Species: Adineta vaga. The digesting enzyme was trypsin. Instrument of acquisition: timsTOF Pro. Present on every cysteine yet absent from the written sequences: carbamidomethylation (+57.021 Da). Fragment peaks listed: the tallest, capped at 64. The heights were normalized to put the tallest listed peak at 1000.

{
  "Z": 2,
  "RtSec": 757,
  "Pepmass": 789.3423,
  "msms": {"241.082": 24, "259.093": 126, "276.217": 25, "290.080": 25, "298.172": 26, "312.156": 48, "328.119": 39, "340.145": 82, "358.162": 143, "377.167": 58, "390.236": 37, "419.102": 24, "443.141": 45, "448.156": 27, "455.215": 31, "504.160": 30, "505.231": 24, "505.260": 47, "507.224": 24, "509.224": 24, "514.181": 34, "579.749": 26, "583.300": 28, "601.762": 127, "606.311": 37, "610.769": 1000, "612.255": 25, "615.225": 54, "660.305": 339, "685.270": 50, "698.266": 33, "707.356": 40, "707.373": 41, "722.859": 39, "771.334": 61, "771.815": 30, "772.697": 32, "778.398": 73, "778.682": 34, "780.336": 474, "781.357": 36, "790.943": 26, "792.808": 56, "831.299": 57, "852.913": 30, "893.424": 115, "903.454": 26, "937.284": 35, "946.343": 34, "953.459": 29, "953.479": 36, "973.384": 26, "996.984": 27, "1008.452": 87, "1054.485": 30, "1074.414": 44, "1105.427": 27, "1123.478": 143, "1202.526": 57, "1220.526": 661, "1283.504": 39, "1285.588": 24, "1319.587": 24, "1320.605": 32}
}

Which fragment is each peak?
390.236 (y3 +DKK) | 505.260 (y4 +D) | 606.311 (y5 +T) | 707.356 (y6 +T) | 778.398 (y7 +A) | 893.424 (y8 +D) | 1008.452 (y9 +D) | 1123.478 (y10 +D) | 1220.526 (y11 +P) | 610.769 (y11++) | 660.305 (y12++ +V) | 259.093 (b2 +EE) | 358.162 (b3 +V) | 455.215 (b4 +P) | 685.270 (b6 +DD) | 1202.526 (y11-H2O) | 601.762 (y11-H2O++) | 241.082 (b2-H2O) | 780.336 (p-H2O++) | 312.156 (int(VPD)) | 443.141 (int(PDDD)) | 514.181 (int(PDDDA)) | 615.225 (int(PDDDAT))

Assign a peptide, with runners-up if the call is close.
EEVPDDDATTDDKK - confident

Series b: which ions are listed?
b2, b3, b4 and b6.

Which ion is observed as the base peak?
The annotation at m/z 610.769 is y11++, which stands for the last 11 residues (PDDDATTDDKK), charge 2+.